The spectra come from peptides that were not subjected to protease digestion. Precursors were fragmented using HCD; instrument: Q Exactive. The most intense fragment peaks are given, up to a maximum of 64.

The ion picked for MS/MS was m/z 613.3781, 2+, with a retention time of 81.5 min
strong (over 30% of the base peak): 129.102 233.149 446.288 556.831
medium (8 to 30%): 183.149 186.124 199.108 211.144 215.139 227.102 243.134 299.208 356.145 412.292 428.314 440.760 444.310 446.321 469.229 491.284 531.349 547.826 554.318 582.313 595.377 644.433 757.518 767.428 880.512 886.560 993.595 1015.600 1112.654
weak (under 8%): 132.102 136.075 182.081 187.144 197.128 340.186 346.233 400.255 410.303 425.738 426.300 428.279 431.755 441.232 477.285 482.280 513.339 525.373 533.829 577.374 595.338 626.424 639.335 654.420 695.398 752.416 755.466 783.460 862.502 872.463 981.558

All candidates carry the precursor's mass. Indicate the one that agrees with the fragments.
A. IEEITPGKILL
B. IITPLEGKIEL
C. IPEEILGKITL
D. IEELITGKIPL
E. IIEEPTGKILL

The answer is C.

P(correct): 90%
Peaks accounted for: 132.102 (y1), 233.149 (y2), 346.233 (y3), 531.349 (y5), 644.433 (y6), 757.518 (y7), 886.560 (y8), 1015.600 (y9), 1112.654 (y10), 556.831 (y10 2+), 211.144 (b2), 340.186 (b3), 469.229 (b4), 582.313 (b5), 695.398 (b6), 752.416 (b7), 880.512 (b8), 440.760 (b8 2+), 993.595 (b9), 547.826 (b10 2+), 215.139 (y2-H2O), 513.339 (y5-H2O), 626.424 (y6-H2O), 862.502 (b8-H2O), 431.755 (b8-H2O 2+), 183.149 (a2), 441.232 (a4), 554.318 (a5), 186.124 (GK internal), 199.108 (PE-CO internal), 227.102 (PE internal), 243.134 (EI internal), 299.208 (LGK internal), 356.145 (PEE internal), 400.255 (GKIT internal), 412.292 (ILGK internal), 639.335 (PEEILG internal)